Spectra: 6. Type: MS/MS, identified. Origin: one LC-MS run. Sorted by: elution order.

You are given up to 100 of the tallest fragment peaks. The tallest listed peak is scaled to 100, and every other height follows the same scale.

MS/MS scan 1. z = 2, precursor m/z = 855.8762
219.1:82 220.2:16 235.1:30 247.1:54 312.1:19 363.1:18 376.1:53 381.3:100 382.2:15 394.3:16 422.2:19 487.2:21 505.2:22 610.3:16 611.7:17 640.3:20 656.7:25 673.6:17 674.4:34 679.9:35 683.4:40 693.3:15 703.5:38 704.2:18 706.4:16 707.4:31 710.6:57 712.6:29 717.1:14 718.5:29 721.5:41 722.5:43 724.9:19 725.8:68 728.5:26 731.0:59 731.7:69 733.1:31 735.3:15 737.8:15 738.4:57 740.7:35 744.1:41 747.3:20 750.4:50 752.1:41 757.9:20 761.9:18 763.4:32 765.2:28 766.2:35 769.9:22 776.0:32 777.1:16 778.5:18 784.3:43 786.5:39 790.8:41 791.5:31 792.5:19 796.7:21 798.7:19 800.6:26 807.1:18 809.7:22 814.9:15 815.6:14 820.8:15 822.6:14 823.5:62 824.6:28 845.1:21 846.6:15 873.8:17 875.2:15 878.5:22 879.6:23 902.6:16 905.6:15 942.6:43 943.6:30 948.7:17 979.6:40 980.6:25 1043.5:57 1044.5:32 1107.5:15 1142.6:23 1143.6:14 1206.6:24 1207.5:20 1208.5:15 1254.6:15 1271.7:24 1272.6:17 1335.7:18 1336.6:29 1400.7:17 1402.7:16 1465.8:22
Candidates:
1) M[Oxidation]VEEYTGM[Oxidation]QTQPHK: 99%
Fragment annotation: 219.1 -> a2+ | 247.1 -> b2+ | 363.1 -> y3-H2O+ | 376.1 -> b3+ | 381.3 -> y3+ | 382.2 -> y3+ isotope | 487.2 -> b4-H2O+ | 505.2 -> b4+ | 610.3 -> y5+ | 640.3 -> a5+ | 733.1 -> y12++ | 738.4 -> y6+ | 942.6 -> y8+ | 943.6 -> y8+ isotope | 1043.5 -> y9+ | 1044.5 -> y9+ isotope | 1206.6 -> y10+ | 1207.5 -> y10+ isotope | 1335.7 -> y11+

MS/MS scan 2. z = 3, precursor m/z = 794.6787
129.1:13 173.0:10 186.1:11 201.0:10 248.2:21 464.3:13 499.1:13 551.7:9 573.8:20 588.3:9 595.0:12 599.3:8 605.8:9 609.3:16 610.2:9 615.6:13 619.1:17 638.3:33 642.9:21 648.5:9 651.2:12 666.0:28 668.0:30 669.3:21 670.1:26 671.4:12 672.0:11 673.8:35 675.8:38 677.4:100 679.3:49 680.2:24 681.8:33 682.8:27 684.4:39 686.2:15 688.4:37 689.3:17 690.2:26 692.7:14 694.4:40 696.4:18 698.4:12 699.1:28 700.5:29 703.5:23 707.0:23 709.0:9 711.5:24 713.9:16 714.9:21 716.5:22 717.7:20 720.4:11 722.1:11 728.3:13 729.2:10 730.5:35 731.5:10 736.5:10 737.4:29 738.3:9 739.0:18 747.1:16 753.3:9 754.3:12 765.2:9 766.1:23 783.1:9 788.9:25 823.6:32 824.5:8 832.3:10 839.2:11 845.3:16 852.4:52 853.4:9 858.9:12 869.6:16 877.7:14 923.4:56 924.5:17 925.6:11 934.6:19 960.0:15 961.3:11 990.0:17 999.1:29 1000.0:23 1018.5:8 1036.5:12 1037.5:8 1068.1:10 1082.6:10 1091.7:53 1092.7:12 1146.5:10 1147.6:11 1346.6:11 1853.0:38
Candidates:
1) AEGKENSRDDDELADASDSETK: 99%
Fragment annotation: 129.1 -> y1-H2O+ | 173.0 -> a2+ | 201.0 -> b2+ | 248.2 -> y2+ | 464.3 -> y4+ | 551.7 -> b10++ | 609.3 -> b11++ | 673.8 -> b12++ | 698.4 -> y13++ or b7-H2O+ | 716.5 -> b7+ | 720.4 -> y7-NH3+ | 728.3 -> y20+++ | 730.5 -> b13++ | 737.4 -> y7+ | 738.3 -> y7+ isotope | 766.1 -> b14++ | 788.9 -> precursor-H2O+++ | 823.6 -> b15++ | 852.4 -> y8+ | 853.4 -> y8+ isotope | 858.9 -> b16++ | 877.7 -> y16++ | 923.4 -> y9+ | 924.5 -> y9+ isotope | 934.6 -> y17++ | 960.0 -> b18++ | 999.1 -> y18++ | 1018.5 -> y10-H2O+ | 1036.5 -> y10+ | 1037.5 -> y10+ isotope | 1068.1 -> b20++ | 1091.7 -> y20++ | 1346.6 -> b12+

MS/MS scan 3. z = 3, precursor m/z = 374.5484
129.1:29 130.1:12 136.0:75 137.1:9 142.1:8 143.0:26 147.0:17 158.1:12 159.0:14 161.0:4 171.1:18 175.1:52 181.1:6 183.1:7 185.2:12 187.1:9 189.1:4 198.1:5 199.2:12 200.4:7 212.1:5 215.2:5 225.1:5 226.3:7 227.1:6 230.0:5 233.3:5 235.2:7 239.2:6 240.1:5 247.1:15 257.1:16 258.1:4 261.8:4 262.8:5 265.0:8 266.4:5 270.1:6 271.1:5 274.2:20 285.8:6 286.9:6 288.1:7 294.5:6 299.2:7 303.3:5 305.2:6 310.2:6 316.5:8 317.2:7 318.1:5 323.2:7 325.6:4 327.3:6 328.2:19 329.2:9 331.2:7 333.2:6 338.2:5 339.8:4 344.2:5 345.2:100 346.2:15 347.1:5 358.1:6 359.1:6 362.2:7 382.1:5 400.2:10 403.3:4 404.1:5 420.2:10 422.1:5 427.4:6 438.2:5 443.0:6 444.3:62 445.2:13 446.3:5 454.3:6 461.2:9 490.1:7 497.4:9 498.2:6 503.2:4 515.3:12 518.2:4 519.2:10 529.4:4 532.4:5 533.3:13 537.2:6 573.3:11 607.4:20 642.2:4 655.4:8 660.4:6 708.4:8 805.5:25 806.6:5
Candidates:
1) STKPTYVAVR: 99%
Fragment annotation: 136.0 -> immonium Y | 158.1 -> y1-NH3+ | 159.0 -> b3++ | 171.1 -> b2-H2O+ | 175.1 -> y1+ | 189.1 -> b2+ | 274.2 -> y2+ | 328.2 -> y3-NH3+ | 345.2 -> y3+ | 444.3 -> y4+ | 445.2 -> y4+ isotope | 515.3 -> b5+ | 607.4 -> y5+ | 708.4 -> y6+ | 805.5 -> y7+ | 806.6 -> y7+ isotope

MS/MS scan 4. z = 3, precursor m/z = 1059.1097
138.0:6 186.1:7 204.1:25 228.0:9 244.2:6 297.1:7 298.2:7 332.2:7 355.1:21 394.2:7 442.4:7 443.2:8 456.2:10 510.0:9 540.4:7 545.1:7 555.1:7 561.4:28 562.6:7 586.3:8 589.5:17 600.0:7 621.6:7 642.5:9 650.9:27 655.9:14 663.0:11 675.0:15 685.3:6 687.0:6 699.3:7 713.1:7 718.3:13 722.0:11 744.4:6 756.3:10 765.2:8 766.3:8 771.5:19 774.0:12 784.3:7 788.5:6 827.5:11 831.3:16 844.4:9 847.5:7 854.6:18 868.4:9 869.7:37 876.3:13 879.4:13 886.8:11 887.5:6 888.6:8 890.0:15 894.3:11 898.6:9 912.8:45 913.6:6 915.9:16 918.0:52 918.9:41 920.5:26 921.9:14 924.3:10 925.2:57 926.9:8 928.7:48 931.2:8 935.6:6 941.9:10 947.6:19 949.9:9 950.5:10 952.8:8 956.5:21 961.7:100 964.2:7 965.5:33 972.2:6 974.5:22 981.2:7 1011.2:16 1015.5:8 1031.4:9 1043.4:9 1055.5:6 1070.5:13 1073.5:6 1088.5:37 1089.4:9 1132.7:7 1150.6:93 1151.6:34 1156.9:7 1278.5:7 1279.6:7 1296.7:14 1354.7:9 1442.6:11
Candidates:
1) GGEQADEGKSEPEQPASAEPM[Oxidation]ETENPAEGST: 90%
Fragment annotation: 244.2 -> b3+ | 355.1 -> b4-NH3+ | 443.2 -> b5+ | 540.4 -> b6-H2O+ | 561.4 -> y6+ | 722.0 -> b14++ | 744.4 -> b8+ | 844.4 -> a9+ | 949.9 -> b19++ | 1070.5 -> b11-H2O+ | 1088.5 -> b11+ | 1089.4 -> b11+ isotope | 1278.5 -> y12+ | 1279.6 -> y12+ isotope | 1442.6 -> b14+

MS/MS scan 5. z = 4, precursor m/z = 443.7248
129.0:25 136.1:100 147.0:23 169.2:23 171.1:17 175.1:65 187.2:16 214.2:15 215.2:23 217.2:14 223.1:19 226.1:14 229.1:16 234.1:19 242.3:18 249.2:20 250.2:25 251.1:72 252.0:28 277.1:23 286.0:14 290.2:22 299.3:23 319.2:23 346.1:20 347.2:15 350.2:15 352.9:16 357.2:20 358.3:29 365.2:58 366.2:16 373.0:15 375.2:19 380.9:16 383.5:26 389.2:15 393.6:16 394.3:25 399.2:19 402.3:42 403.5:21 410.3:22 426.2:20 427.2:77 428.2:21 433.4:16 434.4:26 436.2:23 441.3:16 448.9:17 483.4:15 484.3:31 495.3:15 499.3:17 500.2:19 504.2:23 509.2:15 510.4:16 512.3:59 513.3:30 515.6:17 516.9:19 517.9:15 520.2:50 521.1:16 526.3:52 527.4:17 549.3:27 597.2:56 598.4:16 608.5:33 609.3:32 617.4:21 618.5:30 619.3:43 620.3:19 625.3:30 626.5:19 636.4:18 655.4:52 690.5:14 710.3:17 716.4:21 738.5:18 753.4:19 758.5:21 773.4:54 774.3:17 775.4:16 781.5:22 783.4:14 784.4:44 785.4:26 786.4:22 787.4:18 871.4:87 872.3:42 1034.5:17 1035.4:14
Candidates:
1) LHNFIIYSEEVHDR: 99%
Fragment annotation: 136.1 -> immonium Y | 175.1 -> y1+ | 223.1 -> a2+ | 251.1 -> b2+ | 290.2 -> y2+ | 365.2 -> b3+ | 366.2 -> b3+ isotope | 427.2 -> y3+ | 428.2 -> y3+ isotope | 436.2 -> y7++ | 512.3 -> b4+ | 526.3 -> y4+ | 527.4 -> y4+ isotope | 625.3 -> b5+ | 655.4 -> y5+ | 738.5 -> b6+ | 784.4 -> y6+ | 785.4 -> y6+ isotope | 871.4 -> y7+ | 872.3 -> y7+ isotope | 1034.5 -> y8+

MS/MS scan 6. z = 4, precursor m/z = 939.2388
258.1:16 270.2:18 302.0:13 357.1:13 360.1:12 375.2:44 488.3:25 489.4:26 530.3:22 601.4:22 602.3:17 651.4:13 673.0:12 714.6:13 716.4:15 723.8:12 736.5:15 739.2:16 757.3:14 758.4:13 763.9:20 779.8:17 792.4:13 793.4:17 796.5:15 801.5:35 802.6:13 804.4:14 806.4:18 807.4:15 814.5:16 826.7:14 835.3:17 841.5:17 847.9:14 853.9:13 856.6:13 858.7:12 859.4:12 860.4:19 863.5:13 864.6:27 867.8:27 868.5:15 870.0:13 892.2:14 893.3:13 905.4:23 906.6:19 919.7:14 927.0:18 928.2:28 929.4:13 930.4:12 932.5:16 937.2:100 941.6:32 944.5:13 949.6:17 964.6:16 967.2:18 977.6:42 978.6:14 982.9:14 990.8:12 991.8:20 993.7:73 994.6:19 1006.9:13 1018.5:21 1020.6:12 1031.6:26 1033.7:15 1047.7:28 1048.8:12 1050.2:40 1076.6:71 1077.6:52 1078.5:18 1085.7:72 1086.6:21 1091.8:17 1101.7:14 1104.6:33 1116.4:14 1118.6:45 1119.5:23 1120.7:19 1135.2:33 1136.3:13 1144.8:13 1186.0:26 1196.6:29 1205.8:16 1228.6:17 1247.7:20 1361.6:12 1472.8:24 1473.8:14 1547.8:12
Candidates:
1) IKHVEEAGIVPGM[Oxidation]VEEFVIIGENESDDSLLLSLR: 99%
Fragment annotation: 270.2 -> y2-H2O+ | 375.2 -> y3+ | 488.3 -> y4+ | 489.4 -> b9++ | 601.4 -> y5+ | 714.6 -> y6+ | 736.5 -> b6+ or b20+++ | 801.5 -> y7+ | 802.6 -> y7+ isotope | 932.5 -> b17-H2O++ | 937.2 -> y17++ | 941.6 -> b17++ | 949.6 -> a9+ | 977.6 -> b9+ | 978.6 -> b9+ isotope | 1031.6 -> y9+ | 1047.7 -> b19++ | 1076.6 -> b10+ | 1077.6 -> b10+ isotope | 1118.6 -> y10+ | 1119.5 -> y10+ isotope | 1247.7 -> y11+ | 1361.6 -> y12+ | 1547.8 -> y14+

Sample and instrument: The specimen is from Arabidopsis thaliana. The study asks how CLE45 peptide signalling through the receptor kinase BAM3 regulates its downstream effector MAKR5 in Arabidopsis vascular development. MAKR5-GFP was immunoprecipitated from wild-type or bam3-2 backgrounds after mock or CLE45 treatment in three experiments (roots, seedlings, VISUAL-assay cotyledons). Interactors and MAKR5 phosphorylation were analysed by LC-MS/MS. Conditions of this sample: treatment: CLE45 peptide; material: roots; dose: 20 nM; time: 3 h treatment; extract: anti-GFP immunoprecipitate, gel lane 15-250 kDa. Peptides were produced with trypsin as the protease. For these measurements the instrument was Orbitrap Fusion. The fragment scans are low resolution (about ±0.5 m/z).